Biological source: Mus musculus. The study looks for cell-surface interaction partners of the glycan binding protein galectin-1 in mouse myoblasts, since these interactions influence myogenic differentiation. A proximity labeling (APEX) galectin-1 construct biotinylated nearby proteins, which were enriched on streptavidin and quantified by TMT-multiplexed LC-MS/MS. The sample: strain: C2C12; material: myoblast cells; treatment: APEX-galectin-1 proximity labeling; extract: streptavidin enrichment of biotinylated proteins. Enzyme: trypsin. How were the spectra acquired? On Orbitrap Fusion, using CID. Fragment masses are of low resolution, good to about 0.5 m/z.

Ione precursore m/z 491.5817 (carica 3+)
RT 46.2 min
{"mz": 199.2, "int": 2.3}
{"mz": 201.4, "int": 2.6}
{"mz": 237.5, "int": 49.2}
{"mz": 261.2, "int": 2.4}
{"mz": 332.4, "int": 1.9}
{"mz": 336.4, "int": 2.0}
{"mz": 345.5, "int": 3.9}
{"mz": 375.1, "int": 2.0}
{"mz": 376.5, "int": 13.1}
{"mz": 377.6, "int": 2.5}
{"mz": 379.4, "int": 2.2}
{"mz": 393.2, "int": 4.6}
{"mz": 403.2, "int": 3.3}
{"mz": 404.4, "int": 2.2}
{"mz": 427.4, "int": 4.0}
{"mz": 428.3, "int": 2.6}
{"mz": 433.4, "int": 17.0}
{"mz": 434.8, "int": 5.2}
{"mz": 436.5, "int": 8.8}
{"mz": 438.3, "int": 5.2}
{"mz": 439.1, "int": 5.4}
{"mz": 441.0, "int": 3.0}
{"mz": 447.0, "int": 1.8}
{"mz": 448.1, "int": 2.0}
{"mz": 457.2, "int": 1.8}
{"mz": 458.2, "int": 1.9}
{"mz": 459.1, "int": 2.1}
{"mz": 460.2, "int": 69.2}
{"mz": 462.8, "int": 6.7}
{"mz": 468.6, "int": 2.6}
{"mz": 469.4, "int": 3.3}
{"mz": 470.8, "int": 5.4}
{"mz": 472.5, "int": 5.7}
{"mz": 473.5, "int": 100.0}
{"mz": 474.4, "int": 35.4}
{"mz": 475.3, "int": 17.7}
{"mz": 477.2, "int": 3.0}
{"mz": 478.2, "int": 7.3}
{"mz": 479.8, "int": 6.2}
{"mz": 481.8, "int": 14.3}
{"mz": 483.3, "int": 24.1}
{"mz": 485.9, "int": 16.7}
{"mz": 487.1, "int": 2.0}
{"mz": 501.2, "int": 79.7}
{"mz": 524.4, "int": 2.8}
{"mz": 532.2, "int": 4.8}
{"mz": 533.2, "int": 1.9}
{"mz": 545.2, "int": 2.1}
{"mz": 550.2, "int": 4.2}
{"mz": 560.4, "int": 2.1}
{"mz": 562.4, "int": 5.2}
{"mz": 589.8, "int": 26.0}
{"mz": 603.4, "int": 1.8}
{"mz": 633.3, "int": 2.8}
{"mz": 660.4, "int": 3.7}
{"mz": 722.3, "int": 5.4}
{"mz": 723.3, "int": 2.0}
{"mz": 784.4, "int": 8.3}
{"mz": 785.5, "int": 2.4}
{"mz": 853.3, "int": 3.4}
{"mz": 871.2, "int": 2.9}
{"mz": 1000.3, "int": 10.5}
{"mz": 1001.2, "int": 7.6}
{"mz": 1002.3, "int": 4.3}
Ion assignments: 376.5 is y_1, 473.5 is y_2, 237.5 is y_2++, 524.4 is b_5, 784.4 is b_7, 436.5 is b_8++, 1000.3 is b_9, 501.2 is b_9++, 485.9 is p-H2O+++, 377.6 is y_1 13C, 474.4 is y_2 13C, 785.5 is b_7 13C, 1001.2 is b_9 13C
Top hit: LHSGEMESEPK(tmt) (0.70)